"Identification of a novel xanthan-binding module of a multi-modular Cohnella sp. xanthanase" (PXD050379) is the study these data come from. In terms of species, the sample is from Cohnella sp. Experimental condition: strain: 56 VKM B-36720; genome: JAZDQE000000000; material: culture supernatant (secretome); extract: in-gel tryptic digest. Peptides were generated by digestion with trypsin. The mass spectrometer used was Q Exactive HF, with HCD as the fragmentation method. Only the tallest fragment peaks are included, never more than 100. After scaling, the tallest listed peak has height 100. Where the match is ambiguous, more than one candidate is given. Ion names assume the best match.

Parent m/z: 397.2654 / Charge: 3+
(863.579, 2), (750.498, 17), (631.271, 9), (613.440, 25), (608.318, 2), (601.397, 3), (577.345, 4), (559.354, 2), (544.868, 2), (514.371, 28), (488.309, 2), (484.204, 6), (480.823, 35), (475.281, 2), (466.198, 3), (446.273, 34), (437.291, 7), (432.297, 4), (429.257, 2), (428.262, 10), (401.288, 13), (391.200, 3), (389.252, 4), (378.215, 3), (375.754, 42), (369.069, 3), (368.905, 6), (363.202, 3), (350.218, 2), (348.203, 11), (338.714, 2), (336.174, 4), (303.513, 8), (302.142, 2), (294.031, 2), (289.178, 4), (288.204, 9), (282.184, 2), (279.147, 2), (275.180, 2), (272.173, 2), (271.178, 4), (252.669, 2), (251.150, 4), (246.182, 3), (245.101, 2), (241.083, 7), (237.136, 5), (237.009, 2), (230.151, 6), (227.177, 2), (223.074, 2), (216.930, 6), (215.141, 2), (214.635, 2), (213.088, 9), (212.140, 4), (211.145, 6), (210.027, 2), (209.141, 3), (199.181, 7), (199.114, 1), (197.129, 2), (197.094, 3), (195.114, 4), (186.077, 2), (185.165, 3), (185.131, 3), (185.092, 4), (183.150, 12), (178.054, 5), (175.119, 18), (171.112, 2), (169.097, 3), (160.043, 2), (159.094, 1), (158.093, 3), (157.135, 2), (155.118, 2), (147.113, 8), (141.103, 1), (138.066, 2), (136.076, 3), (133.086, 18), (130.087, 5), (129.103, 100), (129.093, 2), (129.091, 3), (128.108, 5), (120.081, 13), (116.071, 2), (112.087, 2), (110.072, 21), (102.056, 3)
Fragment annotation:
110.07  imm(H)
112.09  imm(R-NH3)
158.09  y1-NH3+
175.12  y1+
212.14  b2-H2O+
230.15  b2+
271.18  y2-NH3+
288.20  y2+
289.18  b5++
338.71  b6++
348.20  internal-PLH
350.22  internal-LHV
375.75  y6++
401.29  y3+
432.30  y7++
480.82  y8++
514.37  y4+
544.87  y9++
577.35  b5+
613.44  y5+
750.50  y6+
863.58  y7+
Peptide call: TKPLHVLLLR (0.99)
Modified residues: none
Chemical formula: C56H100N16O12
Monoisotopic mass: 1188.7707 Da
Precursor error: +3.1 ppm
Share of listed intensity explained: 39%
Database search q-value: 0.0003
Observed mass: 1188.774 Da
Residues whose order the peaks leave open: none